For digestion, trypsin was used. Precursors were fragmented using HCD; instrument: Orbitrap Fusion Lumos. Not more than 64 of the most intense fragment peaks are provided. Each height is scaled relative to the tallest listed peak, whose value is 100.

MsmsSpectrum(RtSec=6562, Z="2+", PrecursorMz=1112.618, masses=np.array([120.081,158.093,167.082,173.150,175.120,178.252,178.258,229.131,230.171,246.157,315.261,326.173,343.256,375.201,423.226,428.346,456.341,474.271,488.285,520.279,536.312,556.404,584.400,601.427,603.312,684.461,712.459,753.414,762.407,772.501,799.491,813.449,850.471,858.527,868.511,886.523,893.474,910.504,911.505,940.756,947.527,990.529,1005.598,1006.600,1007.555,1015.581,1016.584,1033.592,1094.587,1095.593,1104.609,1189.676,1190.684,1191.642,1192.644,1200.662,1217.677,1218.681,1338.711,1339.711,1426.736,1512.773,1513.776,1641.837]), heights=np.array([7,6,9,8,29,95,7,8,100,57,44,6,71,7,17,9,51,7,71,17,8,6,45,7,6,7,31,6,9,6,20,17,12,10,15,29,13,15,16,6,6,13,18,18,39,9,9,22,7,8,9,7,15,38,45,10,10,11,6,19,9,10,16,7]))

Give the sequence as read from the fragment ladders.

The precursor has m/z 1112.618 and charge 2+, which gives a neutral mass of 2223.221 Da.

y fragments, read from the C-terminus, starting with one water and one proton (19.018):
y1 175.120: +156.102 = R
y2 246.157: +71.037 = A
y3 375.201: +129.044 = E
y4 488.285: +113.084 = L/I
y5 603.312: +115.027 = D
y7 813.449: +210.137 = a gap consistent with L/I + P
y8 910.504: +97.055 = P
y9 1007.555: +97.051 = P
y10 1094.587: +87.032 = S
y11 1191.642: +97.055 = P
y12 1338.711: +147.069 = F
y14 1512.773: +174.062 = maybe S + S
Difference between MH+ and the last y ion: 711.46 = a gap that this step does not resolve

b ladder, starting at 1.007 for a proton, read from the N-terminus:
b1 343.256: +342.249 = L/I with the terminal +229.16
b2 456.341: +113.085 = L/I
b3 584.400: +128.059 = Q
b4 712.459: +128.059 = Q
b5 799.491: +87.032 = S
b6 886.523: +87.032 = S
b7 1033.592: +147.069 = F
b9 1217.677: +184.085 = a gap consistent with P + S

Combined: [+229.1629]-LLQQSSFPSPP<210.137>DLEAR. These steps give only the mass of each gap. Read L as L or I.

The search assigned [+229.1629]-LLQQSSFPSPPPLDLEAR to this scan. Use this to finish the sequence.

The gap of 210.137 is PL, calculated 210.137.
Calculated mass 2223.210 Da; observed 2223.221 Da.

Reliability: 99%
Peak assignments:
y1 +R 175.120
y2 +A 246.157
y3 +E 375.201
y4 +L 488.285
y5 +D 603.312
y7 +PL 813.449
y8 +P 910.504
y9 +P 1007.555
y10 +S 1094.587
y11 +P 1191.642
y12 +F 1338.711
y14 +SS 1512.773
b1 +[+229.1629]-L 343.256
b2 +L 456.341
b3 +Q 584.400
b4 +Q 712.459
b5 +S 799.491
b6 +S 886.523
b7 +F 1033.592
b9 +PS 1217.677
y1-NH3 158.093
y2-NH3 229.131
y8-NH3 893.474
y9-NH3 990.529
b6-H2O 868.511
b7-H2O 1015.581
b9-NH3 1200.662
a1 315.261
a2 428.346
a3 556.404
a4 684.461
a6 858.527
a7 1005.598
a9 1189.676
int PLD 326.173
int PPLD 423.226
int PPPLD 520.279
int PPLDL 536.312
Imm-F 120.081
whole tag 230.171
y8 13C 911.505
a7 13C 1006.600
b7-H2O 13C 1016.584
y10 13C 1095.593
y11 13C 1192.644
b9 13C 1218.681
y14 13C 1513.776